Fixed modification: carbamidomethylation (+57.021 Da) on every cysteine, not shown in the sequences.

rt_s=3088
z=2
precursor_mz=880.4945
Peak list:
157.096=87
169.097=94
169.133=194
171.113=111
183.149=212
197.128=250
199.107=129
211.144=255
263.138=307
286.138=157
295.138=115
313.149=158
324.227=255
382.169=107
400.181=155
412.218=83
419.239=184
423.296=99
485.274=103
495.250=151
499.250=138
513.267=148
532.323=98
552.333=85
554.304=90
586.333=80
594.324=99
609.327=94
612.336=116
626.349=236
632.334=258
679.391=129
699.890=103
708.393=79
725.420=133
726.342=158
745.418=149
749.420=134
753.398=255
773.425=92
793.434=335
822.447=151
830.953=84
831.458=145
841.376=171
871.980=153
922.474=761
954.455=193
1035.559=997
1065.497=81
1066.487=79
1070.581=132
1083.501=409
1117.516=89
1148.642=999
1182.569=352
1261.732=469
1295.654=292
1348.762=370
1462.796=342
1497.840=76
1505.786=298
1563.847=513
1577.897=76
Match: VPTNSLLIENFLRPF
How sure: 99%
Mods: none
Formula: C83H130N20O22
Theoretical neutral mass: 1758.9669 Da
Error: +4.3 ppm
Bond coverage: 13 of 14
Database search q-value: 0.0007
Specificity: one end was not made by the enzyme
Order taken from the database: P14-F15
Assigned peaks: 1148.64 [y9], 1035.56 [y8], 922.47 [y7], 1563.85 [y13], 1261.73 [y10], 1348.76 [y11], 1462.80 [y12], 793.43 [y6], 263.14 [y2], 197.13 [b2], 626.35 [internal PTNSLL], 169.13 [a2], 419.24 [y3], 313.15 [internal PTN], 400.18 [internal PTNS], 871.98 [p-NH3 2+], 822.45 [y14-NH3 2+], 513.27 [internal PTNSL], 831.46 [y14 2+ M+1], 499.25 [b5], 749.42 [b13 2+], 725.42 [b7], 199.11 [internal PT], 679.39 [y5], 612.34 [b6], 295.14 [internal PTN-H2O], 171.11 [internal PT-CO], 594.32 [b6-H2O], 532.32 [y4], 773.43 [y13-H2O 2+], 830.95 [y14 2+], 412.22 [b4], 708.39 [b7-NH3], 1497.84 [b13]

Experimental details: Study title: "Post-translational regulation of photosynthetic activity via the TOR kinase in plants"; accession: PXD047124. The analysed material came from Nicotiana benthamiana. Conditions of this sample: material: leaf; treatment: AZD-8055 (TOR inhibitor); dose: 10 µM. Proteolytic enzyme: trypsin. Data were collected with HCD fragmentation on Q Exactive.